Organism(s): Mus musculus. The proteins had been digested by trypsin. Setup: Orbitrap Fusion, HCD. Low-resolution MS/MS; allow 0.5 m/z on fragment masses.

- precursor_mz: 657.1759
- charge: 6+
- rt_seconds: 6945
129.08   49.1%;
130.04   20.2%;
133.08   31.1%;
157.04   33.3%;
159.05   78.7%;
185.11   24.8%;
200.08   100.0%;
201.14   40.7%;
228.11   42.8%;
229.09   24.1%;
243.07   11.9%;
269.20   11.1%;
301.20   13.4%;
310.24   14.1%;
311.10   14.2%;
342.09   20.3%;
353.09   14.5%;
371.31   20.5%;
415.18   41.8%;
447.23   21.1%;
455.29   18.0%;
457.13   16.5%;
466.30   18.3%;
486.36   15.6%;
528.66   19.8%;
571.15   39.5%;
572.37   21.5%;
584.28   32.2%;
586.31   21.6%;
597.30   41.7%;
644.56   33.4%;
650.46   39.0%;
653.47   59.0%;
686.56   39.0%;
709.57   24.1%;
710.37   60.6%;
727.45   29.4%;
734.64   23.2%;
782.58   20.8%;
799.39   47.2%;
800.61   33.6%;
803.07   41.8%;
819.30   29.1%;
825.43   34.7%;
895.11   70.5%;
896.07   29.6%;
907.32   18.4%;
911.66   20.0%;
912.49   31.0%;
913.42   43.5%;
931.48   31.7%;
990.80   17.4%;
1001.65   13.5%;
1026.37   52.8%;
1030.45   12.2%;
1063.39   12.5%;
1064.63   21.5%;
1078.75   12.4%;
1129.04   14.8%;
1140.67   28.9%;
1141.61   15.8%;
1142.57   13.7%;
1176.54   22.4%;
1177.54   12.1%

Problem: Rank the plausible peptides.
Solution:
- NINITKDLLDLLVEAKQEVPSWLENMAFEHHYK [0.99]

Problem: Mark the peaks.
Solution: a2 200.08 | imm(W) 159.05 | b18^2+ 1026.37 | y1-18 129.08 | b7 799.39 | b2 228.11 | y12^2+ 803.07 | y20^3+ 825.43 | y4 584.28 | y7 931.48 | b8 912.49 | b10 1140.67 | y9 1176.54 | y3 447.23 | b3 342.09 | y7^2+ 466.30 | b4 455.29 | b10 13C 1141.61 | y2 310.24 | y9 13C 1177.54

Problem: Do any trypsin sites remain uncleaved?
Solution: Yes: after K6 and K16 (2 in all).

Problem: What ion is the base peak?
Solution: m/z 200.08 corresponds to a2, i.e. the first 2 residues (NI), charge 1+, minus CO.

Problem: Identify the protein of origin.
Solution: Putative ATP-dependent RNA helicase Pl10 (D1Pas1, P16381), residues 548 to 580 (not unique: other genes encoding it, 1).

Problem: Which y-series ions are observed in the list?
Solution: y2, y3, y4, y7, y9, y12 and y20.